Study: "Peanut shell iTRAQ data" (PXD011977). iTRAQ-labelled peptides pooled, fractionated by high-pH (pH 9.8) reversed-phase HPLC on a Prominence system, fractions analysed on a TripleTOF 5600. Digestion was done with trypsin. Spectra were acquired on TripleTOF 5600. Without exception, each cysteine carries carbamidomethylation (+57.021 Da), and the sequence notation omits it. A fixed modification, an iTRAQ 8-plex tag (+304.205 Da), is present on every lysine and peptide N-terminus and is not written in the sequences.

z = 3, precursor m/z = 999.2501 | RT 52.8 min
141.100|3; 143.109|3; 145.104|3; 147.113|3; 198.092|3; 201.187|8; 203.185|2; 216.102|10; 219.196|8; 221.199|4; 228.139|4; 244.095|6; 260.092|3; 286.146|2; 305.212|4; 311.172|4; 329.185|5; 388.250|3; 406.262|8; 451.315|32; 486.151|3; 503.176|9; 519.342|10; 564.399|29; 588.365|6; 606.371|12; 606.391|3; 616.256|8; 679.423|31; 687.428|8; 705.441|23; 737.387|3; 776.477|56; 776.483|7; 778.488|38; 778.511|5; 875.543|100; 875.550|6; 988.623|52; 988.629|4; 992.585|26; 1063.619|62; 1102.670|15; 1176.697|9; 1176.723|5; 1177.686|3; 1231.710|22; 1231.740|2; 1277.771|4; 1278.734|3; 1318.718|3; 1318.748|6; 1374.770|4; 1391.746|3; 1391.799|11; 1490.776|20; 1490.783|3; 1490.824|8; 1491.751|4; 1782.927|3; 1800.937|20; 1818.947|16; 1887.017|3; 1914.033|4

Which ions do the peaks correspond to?
451.315	y1 +K
564.399	y2 +L
679.423	y3 +D
778.488	y4 +V
406.262	b1 +T
519.342	b2 +L
606.371	b3 +S
705.441	b4 +V
776.483	b5 +A
875.550	b6 +V
1491.751	b12
588.365	b3-H2O
687.428	b4-H2O
305.212	tag ion

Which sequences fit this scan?
TLSVAVTNDNGDITTIAQVVDLK
Estimated probability: 99%
Alternative assignments: none

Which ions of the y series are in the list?
y1, y2, y3 and y4.

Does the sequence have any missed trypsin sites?
Zero missed sites.

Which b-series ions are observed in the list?
b1, b2, b3, b4, b5, b6 and b12.